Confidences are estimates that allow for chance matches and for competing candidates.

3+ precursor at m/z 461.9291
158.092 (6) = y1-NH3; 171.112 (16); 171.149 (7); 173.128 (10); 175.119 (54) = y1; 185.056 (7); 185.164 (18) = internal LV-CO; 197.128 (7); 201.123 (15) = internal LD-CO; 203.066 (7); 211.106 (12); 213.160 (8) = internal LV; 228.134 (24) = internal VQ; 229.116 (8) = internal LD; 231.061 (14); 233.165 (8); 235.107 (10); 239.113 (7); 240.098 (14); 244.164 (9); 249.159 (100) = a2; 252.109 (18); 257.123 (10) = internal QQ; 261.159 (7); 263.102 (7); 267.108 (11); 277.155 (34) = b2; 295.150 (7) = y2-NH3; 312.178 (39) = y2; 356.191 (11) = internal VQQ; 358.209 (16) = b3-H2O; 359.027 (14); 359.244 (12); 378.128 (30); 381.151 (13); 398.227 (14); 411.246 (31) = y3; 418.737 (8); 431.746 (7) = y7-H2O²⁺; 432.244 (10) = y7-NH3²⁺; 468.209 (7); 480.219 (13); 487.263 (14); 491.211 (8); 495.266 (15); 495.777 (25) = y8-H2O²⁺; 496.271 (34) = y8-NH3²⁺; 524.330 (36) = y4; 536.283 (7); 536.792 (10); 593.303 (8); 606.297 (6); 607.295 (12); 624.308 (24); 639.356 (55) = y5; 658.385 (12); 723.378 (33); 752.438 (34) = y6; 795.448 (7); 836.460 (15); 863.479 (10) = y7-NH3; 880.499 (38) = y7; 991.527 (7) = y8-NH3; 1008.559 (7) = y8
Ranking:
1. YLVQQLDLVHR - high
Modifications: none
Molecular formula: C63H102N18O17
Explained intensity: 59%
Protein match: Transcriptional regulator, GntR family (SPO1375, Q5LTN8)
Protein positions: 142-152
Organism: Ruegeria pomeroyi
Measured neutral mass: 1382.765 Da
Residues whose order the peaks leave open: Y1-L2
Likely interfering peptide: GLDDFLVEHNPK/3 at m/z 461.90, with b2 171.112, y2 244.164, y4 495.266, y5 624.308, y6 723.378, y7 836.460

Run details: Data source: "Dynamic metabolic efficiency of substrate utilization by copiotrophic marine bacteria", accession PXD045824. Species in the dataset: Alteromonas macleodii and Ruegeria pomeroyi DSS-3. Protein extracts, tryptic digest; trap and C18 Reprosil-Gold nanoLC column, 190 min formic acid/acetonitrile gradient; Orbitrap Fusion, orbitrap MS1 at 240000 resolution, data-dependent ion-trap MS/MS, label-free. Experimental condition: strain: DSS-3; material: cells; medium: acetate. For digestion, trypsin was used. Data acquired on Orbitrap Fusion.